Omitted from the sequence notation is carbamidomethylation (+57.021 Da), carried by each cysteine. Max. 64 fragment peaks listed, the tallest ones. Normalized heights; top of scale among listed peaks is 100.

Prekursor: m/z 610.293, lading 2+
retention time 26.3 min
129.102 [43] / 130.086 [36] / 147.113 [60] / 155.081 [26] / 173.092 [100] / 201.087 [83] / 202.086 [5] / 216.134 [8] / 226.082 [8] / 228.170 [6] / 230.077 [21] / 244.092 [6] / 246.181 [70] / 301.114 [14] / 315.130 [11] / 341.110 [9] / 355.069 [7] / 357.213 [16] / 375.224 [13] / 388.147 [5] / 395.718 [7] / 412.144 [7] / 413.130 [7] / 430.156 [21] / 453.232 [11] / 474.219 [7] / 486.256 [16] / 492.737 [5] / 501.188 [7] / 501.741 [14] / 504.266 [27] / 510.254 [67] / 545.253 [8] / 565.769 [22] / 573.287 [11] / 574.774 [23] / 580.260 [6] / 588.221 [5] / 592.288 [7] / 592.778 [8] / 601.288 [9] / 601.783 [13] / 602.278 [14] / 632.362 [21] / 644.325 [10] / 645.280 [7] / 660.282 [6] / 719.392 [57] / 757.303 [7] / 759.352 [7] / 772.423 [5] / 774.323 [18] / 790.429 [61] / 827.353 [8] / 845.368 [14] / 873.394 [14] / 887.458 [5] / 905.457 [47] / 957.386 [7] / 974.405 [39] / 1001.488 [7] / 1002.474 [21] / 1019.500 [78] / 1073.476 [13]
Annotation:
a2+ 173.092
b2+ 201.087
y9+ 1019.500
y2+ 246.181
y9++ 510.254
y7+ 790.429
y1+ 147.113
y6+ 719.392
y8+ 905.457
y1-H2O+ 129.102
b9+ 974.405
y1-NH3+ 130.086
y4+ 504.266
y10++ 574.774
y10-H2O++ 565.769
y9-NH3+ 1002.474
b4+ 430.156
internal ND 230.077
y5+ 632.362
y4-H2O+ 486.256
y3-H2O+ 357.213
b8+ 845.368
y9-NH3++ 501.741
internal NDA 301.114
b10+ 1073.476
y3+ 375.224
precursor-NH3++ 601.783
y8++ 453.232
b3+ 315.130
precursor-H2O++ 601.288
internal SK 216.134
b8-H2O+ 827.353
internal EN-H2O 226.082
y7++ 395.718
b5+ 501.188
b4-NH3+ 413.130
internal SKEE 474.219
y9-H2O+ 1001.488
b4-H2O+ 412.144
b9-NH3+ 957.386
y2-H2O+ 228.170
internal EN 244.092
b6+ 588.221
internal NDAS 388.147
y7-H2O+ 772.423
Candidate sequences:
1) AENDASKEEVK - firm, 99%
Theoretical neutral mass: 1218.5728 Da; Cleavages seen: 10 of 10; Protein match: Kinesin-1 heavy chain (KIF5B, P33176); Residues: 479-489; Residues the ladder does not order: none

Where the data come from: The sample derives from Homo sapiens. The fragments were produced by HCD.